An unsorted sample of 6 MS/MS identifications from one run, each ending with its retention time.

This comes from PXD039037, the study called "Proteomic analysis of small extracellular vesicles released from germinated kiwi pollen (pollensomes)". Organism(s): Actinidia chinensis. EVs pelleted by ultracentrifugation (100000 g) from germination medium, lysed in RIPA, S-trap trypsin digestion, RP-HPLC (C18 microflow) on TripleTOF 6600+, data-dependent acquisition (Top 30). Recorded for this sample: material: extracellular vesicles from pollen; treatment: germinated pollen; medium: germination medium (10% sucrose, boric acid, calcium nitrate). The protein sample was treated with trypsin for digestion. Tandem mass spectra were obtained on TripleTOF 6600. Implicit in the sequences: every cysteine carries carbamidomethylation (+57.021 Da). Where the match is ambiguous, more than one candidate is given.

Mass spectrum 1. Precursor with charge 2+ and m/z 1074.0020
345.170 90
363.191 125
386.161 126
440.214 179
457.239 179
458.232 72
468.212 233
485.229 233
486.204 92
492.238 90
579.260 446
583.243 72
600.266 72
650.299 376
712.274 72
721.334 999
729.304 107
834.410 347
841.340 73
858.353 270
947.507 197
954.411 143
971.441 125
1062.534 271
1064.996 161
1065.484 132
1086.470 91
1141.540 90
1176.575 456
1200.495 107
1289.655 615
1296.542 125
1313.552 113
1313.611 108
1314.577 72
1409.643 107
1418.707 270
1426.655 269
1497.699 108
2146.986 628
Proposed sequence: GVDNVDEELNDLIAASEESK
Est. probability: 99%
Labelled peaks: y7 at 721.334; parent at 2146.986; y12 at 1289.655; y11 at 1176.575; y5 at 579.260; y6 at 650.299; y8 at 834.410; y10 at 1062.534; b8 at 858.353; y13 at 1418.707; b13 at 1426.655; b5-NH3 at 468.212; b5 at 485.229; y9 at 947.507; a5 at 457.239; parent-H2O^2 at 1064.996; b9-NH3 at 954.411; parent-NH3^2 at 1065.484; b4 at 386.161; b9 at 971.441; b12-NH3 at 1296.542; y3 at 363.191; b14 at 1497.699; b12 at 1313.611; b7 at 729.304; b11 at 1200.495; b13-NH3 at 1409.643; y3-H2O at 345.170; y4 at 492.238; b6-NH3 at 583.243; b6 at 600.266; b7-NH3 at 712.274
Retention time: 41.2 min

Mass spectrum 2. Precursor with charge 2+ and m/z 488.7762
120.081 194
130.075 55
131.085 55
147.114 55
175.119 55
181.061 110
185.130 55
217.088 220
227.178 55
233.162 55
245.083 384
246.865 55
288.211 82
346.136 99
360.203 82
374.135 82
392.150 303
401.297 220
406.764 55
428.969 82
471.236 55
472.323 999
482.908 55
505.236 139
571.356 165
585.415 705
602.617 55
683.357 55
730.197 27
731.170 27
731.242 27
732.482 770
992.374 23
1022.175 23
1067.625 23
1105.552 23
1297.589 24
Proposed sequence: DEFLAILR
Est. probability: 99%
Labelled peaks: y4 at 472.323; y6 at 732.482; y5 at 585.415; b2 at 245.083; b3 at 392.150; y3 at 401.297; imm(F) at 120.081; b4 at 505.236; y2 at 288.211; b3-H2O at 374.135; y1 at 175.119; internal LA at 185.130; internal IL at 227.178
Retention time: 38.5 min

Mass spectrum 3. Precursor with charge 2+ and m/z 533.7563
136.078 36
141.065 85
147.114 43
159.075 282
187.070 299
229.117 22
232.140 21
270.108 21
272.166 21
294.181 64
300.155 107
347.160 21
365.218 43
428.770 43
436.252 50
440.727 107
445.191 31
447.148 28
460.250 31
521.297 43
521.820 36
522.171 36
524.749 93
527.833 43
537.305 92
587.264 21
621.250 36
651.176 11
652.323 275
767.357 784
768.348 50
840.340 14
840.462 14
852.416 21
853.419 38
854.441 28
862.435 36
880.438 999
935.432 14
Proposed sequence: GELDDTAAFK
Est. probability: 99%
Labelled peaks: y8 at 880.438; y7 at 767.357; b2 at 187.070; a2 at 159.075; y6 at 652.323; b3 at 300.155; y8^2 at 440.727; parent-H2O^2 at 524.749; y5 at 537.305; y2 at 294.181; y4 at 436.252; y1 at 147.114; y3 at 365.218; y8-H2O at 862.435; internal LDDT at 445.191; internal LD at 229.117
Retention time: 24.6 min

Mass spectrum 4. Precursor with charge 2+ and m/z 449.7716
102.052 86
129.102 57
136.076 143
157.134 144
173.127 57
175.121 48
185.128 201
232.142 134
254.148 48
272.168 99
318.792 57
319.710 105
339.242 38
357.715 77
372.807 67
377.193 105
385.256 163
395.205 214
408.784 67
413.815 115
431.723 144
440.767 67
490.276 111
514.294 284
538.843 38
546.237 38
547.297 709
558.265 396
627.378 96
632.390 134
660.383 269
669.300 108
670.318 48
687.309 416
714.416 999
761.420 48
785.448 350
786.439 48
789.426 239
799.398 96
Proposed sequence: IASIEIPR
Est. probability: 99%
Labelled peaks: y6 at 714.416; y7 at 785.448; b5 at 514.294; b2 at 185.128; y3 at 385.256; a2 at 157.134; y2 at 272.168; b6 at 627.378; y6^2 at 357.715; parent-H2O^2 at 440.767; y1 at 175.121; b3-H2O at 254.148
Retention time: 28.1 min

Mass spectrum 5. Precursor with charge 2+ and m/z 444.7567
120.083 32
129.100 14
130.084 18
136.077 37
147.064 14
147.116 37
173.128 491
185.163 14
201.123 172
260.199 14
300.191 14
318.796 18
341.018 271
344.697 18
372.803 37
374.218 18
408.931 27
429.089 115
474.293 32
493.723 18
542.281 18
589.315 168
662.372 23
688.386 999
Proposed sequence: SLVDDVLK
Est. probability: 98%
Labelled peaks: y6 at 688.386; a2 at 173.128; b2 at 201.123; y5 at 589.315; y4 at 474.293; y1-NH3 at 130.084; y6^2 at 344.697; y2 at 260.199; b3 at 300.191
Retention time: 31.4 min

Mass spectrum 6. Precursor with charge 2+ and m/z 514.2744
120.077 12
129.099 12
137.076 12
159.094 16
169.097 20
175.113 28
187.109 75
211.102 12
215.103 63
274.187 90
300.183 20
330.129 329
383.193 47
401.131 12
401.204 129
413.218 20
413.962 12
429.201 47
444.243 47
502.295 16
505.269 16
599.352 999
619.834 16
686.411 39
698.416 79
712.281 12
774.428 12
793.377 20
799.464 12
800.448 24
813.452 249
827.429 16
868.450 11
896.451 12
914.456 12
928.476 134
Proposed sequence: VDDVPLDVR
Est. probability: 99%
Labelled peaks: y5 at 599.352; b3 at 330.129; y7 at 813.452; y8 at 928.476; a4 at 401.204; y2 at 274.187; y6 at 698.416; a2 at 187.109; b2 at 215.103; b4 at 429.201; y5^2 at 300.183; parent-H2O^2 at 505.269; y4 at 502.295
Retention time: 26.6 min